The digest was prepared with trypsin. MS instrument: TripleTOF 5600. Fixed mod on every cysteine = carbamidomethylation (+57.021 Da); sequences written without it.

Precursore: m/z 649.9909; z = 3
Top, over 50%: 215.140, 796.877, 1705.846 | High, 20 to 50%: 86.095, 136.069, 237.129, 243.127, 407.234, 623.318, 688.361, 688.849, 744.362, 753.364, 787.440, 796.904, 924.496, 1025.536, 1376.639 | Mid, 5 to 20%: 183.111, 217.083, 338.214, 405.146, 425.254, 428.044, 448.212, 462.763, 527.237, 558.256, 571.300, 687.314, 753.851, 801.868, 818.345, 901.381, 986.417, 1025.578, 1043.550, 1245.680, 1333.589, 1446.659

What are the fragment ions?
688.361: y7; 787.440: y8; 924.496: y9; 1025.536: y10; 623.318: y12^2+; 1376.639: y13; 688.849: y13^2+; 753.364: y14^2+; 796.877: y15^2+; 1705.846: y16; 744.362: y14-18^2+; 338.214: b3-18; 215.140: a2; 217.083: SE internal; 405.146: SEMG internal; 86.095: imm L/I

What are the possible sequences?
EILSEMGYTHVENAGGLK
P(correct): 99%
Other possibilities: nothing close

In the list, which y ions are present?
y7, y8, y9, y10, y12, y13, y14, y15 and y16.